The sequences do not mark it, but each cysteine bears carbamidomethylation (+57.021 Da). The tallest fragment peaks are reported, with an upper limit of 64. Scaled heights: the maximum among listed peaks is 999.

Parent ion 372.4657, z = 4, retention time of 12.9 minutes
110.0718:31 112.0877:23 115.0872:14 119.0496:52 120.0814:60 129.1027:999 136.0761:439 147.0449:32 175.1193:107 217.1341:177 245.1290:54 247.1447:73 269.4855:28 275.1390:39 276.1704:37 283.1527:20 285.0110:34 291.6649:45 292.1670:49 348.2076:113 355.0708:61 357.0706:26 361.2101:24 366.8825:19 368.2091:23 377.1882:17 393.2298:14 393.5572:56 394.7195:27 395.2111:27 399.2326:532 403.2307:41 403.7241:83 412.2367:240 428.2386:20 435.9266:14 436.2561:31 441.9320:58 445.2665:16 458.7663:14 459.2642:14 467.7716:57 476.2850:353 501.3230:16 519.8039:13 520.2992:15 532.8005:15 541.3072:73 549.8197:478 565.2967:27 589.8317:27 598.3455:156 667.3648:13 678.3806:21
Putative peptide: YKPFKQLHNRR
Match confidence: almost certain
Chemical formula: C68H107N23O15
Taxon: Homo sapiens
Neutral mass: 1485.834 Da
Stretches of unproven order: N9-R10
Ion assignments:
175.1193	y1+ +R
445.2665	y3+ +NR
291.6649	y4++ +H
348.2076	y5++ +L
412.2367	y6++ +Q
476.2850	y7++ +K
549.8197	y8++ +F
366.8825	y8+++
598.3455	y9++ +P
399.2326	y9+++
441.9320	y10+++ +K
292.1670	b2+ +YK
428.2386	y3-NH3+
565.2967	y4-NH3+
283.1527	y4-NH3++
678.3806	y5-NH3+
403.7241	y6-NH3++
467.7716	y7-NH3++
541.3072	y8-NH3++
589.8317	y9-NH3++
275.1390	b2-NH3+
368.2091	parent-NH3++++
217.1341	internal-PF-CO
245.1290	internal-PF
276.1704	internal-FK
501.3230	internal-KPFK
110.0718	immonium H
112.0877	immonium R-NH3
120.0814	immonium F
136.0761	immonium Y

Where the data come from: The sample was prepared from Homo sapiens. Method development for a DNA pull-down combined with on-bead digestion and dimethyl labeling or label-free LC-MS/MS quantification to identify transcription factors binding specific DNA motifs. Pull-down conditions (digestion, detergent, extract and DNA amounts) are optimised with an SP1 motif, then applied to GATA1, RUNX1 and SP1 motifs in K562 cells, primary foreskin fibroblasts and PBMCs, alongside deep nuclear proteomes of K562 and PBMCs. Recorded for this sample: treatment: SP1 motif DNA; method: label-free; reduction/alkylation: TCEP and MMTS. The proteins had been digested by trypsin. The experiment used HCD for fragmentation.